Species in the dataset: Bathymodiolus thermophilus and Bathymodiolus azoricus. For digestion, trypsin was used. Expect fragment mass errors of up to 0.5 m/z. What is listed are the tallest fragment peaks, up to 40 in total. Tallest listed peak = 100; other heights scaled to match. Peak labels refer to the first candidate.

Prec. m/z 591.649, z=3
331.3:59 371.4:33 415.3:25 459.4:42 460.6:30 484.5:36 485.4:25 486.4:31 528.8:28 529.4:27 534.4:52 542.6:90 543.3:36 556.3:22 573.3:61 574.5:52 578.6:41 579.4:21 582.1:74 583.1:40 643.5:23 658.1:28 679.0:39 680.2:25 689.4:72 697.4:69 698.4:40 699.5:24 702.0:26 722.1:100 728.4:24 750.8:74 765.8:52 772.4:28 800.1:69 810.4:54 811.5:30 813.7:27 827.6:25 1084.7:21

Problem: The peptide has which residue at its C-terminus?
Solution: R, that is, arginine.

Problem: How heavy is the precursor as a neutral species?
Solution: From (m/z − 1.00728) × 3 we get 1771.925 Da.

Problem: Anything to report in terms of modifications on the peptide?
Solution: No modification to report.

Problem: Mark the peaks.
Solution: {"331.3": "y(3) +GVR", "459.4": "y(4) +Q", "689.4": "y(6) +VM", "765.8": "y(14)²⁺", "728.4": "b(6)", "827.6": "b(7) +V", "486.4": "b(9)²⁺ +SG", "1084.7": "b(10) +L", "658.1": "b(12)²⁺ +VM", "722.1": "b(13)²⁺ +Q", "750.8": "b(14)²⁺ +G", "800.1": "b(15)²⁺ +V"}

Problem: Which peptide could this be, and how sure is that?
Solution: NELKDQVSGLVMQGVR
Probability: 0.99

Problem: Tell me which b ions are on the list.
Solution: b6, b7, b9, b10, b12, b13, b14 and b15.

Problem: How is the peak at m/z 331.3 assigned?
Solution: The peak at m/z 331.3 comes from y(3), that is, the last 3 residues (GVR), charge 1+.

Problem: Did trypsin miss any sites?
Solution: After K4; 1 in total.